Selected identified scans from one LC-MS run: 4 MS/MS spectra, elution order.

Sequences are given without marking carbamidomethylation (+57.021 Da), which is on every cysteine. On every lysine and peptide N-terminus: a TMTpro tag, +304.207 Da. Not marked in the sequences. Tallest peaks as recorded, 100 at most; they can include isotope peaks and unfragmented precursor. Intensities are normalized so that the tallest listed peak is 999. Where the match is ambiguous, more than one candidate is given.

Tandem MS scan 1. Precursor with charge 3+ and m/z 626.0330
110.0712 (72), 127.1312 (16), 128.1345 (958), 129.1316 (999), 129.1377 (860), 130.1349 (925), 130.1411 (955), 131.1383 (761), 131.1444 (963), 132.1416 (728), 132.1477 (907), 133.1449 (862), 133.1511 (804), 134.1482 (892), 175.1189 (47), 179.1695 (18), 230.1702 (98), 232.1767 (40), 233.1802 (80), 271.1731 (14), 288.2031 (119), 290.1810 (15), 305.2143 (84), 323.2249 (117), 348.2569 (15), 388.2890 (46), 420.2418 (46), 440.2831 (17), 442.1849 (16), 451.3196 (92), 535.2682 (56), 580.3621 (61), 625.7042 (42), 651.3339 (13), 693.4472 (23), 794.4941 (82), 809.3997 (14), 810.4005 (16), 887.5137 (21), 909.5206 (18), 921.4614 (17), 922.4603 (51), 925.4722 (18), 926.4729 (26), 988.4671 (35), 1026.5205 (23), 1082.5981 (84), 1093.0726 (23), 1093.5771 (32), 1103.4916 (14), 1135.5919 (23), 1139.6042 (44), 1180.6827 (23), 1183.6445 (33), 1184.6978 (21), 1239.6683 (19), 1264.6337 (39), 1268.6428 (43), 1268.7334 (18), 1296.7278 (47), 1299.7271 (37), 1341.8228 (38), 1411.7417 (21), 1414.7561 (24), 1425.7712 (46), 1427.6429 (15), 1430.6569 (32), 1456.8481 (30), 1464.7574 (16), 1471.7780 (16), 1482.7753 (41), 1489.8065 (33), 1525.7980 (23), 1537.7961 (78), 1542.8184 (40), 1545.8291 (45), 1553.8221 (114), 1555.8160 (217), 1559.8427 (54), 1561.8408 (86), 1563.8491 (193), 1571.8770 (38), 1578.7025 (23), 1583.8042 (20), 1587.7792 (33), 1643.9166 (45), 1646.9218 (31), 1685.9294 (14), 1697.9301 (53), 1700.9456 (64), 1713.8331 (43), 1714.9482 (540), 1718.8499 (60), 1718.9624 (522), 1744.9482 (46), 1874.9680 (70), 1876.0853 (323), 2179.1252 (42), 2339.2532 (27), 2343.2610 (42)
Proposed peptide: DDKDTIEK 90%
Chemical formula: C63[13C]21H141N13[15N]6O27
Mass error: +0.0 ppm
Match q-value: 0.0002
Neutral mass: 1875.077 Da
Fragment matches:
* 129.1316 = reporter
* 131.1444 = reporter
* 128.1345 = reporter
* 130.1411 = reporter
* 130.1349 = reporter
* 132.1477 = reporter
* 134.1482 = reporter
* 133.1449 = reporter
* 129.1377 = reporter
* 133.1511 = reporter
* 131.1383 = reporter
* 132.1416 = reporter
* 1876.0853 = parent
* 451.3196 = y1
* 305.2143 = intact tag
* 1082.5981 = b4
* 794.4941 = y4
* 580.3621 = y2
* 535.2682 = b2
* 1296.7278 = b6
* 1425.7712 = b7
* 420.2418 = b1
* 1341.8228 = y6
* 1183.6445 = b5
* 1456.8481 = y7
* 693.4472 = y3
* 1268.7334 = a6
* 909.5206 = y5
* 127.1312 = reporter

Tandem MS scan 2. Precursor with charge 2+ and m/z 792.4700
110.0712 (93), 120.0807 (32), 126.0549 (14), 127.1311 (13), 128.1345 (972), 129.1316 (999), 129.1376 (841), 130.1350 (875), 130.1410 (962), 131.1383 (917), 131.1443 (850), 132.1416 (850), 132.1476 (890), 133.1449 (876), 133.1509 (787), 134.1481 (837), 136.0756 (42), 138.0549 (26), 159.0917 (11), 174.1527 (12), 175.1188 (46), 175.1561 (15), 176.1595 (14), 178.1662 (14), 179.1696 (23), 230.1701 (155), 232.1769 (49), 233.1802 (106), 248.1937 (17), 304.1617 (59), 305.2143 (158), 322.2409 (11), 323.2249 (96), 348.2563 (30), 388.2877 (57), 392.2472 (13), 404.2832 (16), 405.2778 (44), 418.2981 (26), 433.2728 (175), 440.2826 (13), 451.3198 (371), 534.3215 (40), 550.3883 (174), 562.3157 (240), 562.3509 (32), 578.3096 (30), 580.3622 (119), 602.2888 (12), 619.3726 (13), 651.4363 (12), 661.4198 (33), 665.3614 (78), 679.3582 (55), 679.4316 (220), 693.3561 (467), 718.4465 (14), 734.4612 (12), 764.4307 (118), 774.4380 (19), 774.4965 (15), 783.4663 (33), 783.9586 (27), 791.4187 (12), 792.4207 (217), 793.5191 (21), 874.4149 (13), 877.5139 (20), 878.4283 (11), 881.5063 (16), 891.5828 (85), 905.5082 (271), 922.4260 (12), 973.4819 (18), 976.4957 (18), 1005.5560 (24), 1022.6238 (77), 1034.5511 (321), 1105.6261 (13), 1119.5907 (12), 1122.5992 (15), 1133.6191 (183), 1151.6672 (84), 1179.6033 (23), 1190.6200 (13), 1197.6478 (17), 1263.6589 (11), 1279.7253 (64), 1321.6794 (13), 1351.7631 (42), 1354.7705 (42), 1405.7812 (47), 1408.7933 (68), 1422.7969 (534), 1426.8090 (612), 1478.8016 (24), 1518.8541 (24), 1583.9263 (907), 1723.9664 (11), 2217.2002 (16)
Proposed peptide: QEMVIEVK 99%
Chemical formula: C58[13C]14H124N12[15N]4O20S
Mass error: +0.3 ppm
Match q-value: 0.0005
Neutral mass: 1582.925 Da
Fragment matches:
* 129.1316 = reporter
* 128.1345 = reporter
* 130.1410 = reporter
* 131.1383 = reporter
* 1583.9263 = parent
* 132.1476 = reporter
* 133.1449 = reporter
* 130.1350 = reporter
* 131.1443 = reporter
* 132.1416 = reporter
* 129.1376 = reporter
* 134.1481 = reporter
* 133.1509 = reporter
* 693.3561 = b3
* 451.3198 = y1
* 1034.5511 = b6
* 905.5082 = b5
* 562.3157 = b2
* 679.4316 = y3
* 1133.6191 = b7
* 433.2728 = b1
* 550.3883 = y2
* 305.2143 = intact tag
* 891.5828 = y5
* 1151.6672 = y7
* 665.3614 = a3
* 1022.6238 = y6
* 405.2778 = a1
* 534.3215 = a2
* 661.4198 = y3-H2O
* 783.4663 = parent-H2O(2+)
* 877.5139 = a5
* 127.1311 = reporter
* 1105.6261 = a7

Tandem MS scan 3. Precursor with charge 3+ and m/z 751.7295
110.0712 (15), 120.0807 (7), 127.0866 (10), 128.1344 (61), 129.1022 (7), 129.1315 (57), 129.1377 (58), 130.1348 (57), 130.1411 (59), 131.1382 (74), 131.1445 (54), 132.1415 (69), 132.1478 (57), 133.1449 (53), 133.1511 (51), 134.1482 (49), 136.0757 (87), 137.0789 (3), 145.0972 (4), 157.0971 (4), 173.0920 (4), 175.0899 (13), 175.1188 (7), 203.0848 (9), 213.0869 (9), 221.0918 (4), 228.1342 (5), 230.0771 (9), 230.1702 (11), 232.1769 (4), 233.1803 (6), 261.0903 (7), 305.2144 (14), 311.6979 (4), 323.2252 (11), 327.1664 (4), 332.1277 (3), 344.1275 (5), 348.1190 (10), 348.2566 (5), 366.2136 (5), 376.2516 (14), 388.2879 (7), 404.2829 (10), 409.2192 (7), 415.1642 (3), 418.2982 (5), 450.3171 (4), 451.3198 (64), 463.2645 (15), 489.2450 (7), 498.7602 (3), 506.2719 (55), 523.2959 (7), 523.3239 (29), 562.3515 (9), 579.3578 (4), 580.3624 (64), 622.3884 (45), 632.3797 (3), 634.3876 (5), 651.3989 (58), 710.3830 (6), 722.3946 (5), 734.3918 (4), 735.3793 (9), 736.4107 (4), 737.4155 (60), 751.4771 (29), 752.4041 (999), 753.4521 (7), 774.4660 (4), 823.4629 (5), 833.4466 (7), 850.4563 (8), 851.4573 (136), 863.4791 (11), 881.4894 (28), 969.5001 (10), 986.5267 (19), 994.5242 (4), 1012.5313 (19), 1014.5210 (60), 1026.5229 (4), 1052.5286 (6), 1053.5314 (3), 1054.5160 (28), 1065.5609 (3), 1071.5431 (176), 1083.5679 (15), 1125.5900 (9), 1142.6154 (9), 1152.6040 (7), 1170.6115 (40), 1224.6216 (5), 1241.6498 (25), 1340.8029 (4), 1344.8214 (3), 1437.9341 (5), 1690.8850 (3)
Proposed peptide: AFVDNYGVAMETAEK 99%
Chemical formula: C88[13C]14H159N19[15N]4O31S
Mass error: +1.0 ppm
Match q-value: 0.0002
Neutral mass: 2252.167 Da
Fragment matches:
* 1071.5431 = b7
* 851.4573 = b5
* 136.0757 = Y immonium
* 131.1382 = reporter
* 132.1415 = reporter
* 580.3624 = y2
* 451.3198 = y1
* 128.1344 = reporter
* 1014.5210 = b6
* 737.4155 = b4
* 130.1411 = reporter
* 129.1377 = reporter
* 651.3989 = y3
* 129.1315 = reporter
* 132.1478 = reporter
* 130.1348 = reporter
* 131.1445 = reporter
* 133.1449 = reporter
* 133.1511 = reporter
* 134.1482 = reporter
* 622.3884 = b3
* 1170.6115 = b8
* 523.3239 = b2
* 1054.5160 = b7-NH3
* 881.4894 = y5
* 1241.6498 = b9
* 1012.5313 = y6
* 986.5267 = a6
* 1083.5679 = y7
* 305.2144 = intact tag
* 376.2516 = b1
* 175.0899 = internal AM-CO
* 863.4791 = y5-H2O
* 203.0848 = internal AM
* 230.0771 = internal DN
* 1142.6154 = a8
* 562.3515 = y2-H2O
* 120.0807 = F immonium
* 261.0903 = internal ME
* 129.1022 = internal GV-CO
* 1152.6040 = b8-H2O
* 833.4466 = b5-H2O
* 348.2566 = a1
* 1224.6216 = b9-NH3
* 823.4629 = a5
* 228.1342 = internal GVA
* 157.0971 = internal GV
* 145.0972 = internal TA-CO
* 173.0920 = internal TA
* 994.5242 = y6-H2O
* 221.0918 = internal YG
* 1065.5609 = y7-H2O
* 137.0789 = Y immonium+i
* 332.1277 = internal AME

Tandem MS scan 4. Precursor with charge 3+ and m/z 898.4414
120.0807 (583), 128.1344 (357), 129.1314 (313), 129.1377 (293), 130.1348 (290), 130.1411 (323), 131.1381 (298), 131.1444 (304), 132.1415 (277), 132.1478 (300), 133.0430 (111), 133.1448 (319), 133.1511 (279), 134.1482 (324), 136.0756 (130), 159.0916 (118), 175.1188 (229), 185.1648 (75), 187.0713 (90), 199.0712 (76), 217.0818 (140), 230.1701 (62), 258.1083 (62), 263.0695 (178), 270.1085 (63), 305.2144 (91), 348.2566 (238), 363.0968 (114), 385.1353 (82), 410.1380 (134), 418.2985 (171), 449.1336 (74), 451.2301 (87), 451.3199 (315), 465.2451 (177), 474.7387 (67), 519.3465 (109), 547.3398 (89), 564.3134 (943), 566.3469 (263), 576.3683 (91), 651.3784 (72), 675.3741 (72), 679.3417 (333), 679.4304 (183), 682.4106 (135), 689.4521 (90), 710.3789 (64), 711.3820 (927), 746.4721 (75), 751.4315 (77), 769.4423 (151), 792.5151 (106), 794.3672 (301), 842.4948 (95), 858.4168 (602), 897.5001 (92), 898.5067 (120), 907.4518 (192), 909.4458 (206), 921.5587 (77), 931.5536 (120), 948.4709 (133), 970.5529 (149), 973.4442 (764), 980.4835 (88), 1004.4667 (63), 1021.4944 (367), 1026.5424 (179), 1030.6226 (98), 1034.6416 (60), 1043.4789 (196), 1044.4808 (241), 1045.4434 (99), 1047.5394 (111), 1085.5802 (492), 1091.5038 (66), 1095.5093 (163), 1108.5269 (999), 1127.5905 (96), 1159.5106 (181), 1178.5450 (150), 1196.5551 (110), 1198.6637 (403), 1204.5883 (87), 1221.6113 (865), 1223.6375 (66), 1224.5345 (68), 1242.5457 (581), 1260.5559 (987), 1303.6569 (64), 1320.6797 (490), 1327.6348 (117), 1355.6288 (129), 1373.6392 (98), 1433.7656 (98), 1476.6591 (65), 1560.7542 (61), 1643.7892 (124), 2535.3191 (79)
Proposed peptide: CVFM(ox)DADTLVLSNIDDLFER 99%
Chemical formula: C111[13C]7H186N26[15N]2O39S2
Mass error: -0.9 ppm
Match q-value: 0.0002
Neutral mass: 2692.302 Da
Fragment matches:
* 1108.5269 = y9
* 1260.5559 = b8
* 564.3134 = b2
* 711.3820 = b3
* 1221.6113 = y10
* 973.4442 = b5
* 858.4168 = b4
* 120.0807 = F immonium
* 1242.5457 = b8-H2O
* 1320.6797 = y11
* 1021.4944 = y8
* 128.1344 = reporter
* 679.3417 = y5
* 134.1482 = reporter
* 130.1411 = reporter
* 133.1448 = reporter
* 129.1314 = reporter
* 131.1444 = reporter
* 794.3672 = y6
* 132.1478 = reporter
* 131.1381 = reporter
* 129.1377 = reporter
* 130.1348 = reporter
* 133.1511 = reporter
* 132.1415 = reporter
* 1044.4808 = b6
* 175.1188 = y1
* 909.4458 = y16-H2O(2+)
* 907.4518 = y7
* 1159.5106 = b7
* 263.0695 = internal M(ox)D
* 465.2451 = b1
* 1095.5093 = b7-CH4SO
* 217.0818 = internal DT
* 410.1380 = internal FM(ox)D
* 1355.6288 = b9-H2O
* 133.0430 = C(cam) immonium
* 1196.5551 = b8-CH4SO
* 1373.6392 = b9
* 1433.7656 = y12
* 305.2144 = intact tag
* 187.0713 = internal DA
* 980.4835 = b6-CH4SO
* 1204.5883 = y10-NH3
* 451.2301 = y3
* 199.0712 = internal DT-H2O
* 449.1336 = internal M(ox)DAD
* 1091.5038 = y9-NH3
* 1303.6569 = y11-NH3
* 1004.4667 = y8-NH3

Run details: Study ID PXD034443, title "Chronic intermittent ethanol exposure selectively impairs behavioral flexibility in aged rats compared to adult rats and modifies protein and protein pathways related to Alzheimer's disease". Sample species: Rattus norvegicus. The sample: material: hippocampus; time: aged (70 weeks old at start); tmt mix: ethanol gavage and water gavage rats; fraction: 24. enzyme=trypsin. These spectra were measured on Q Exactive HF.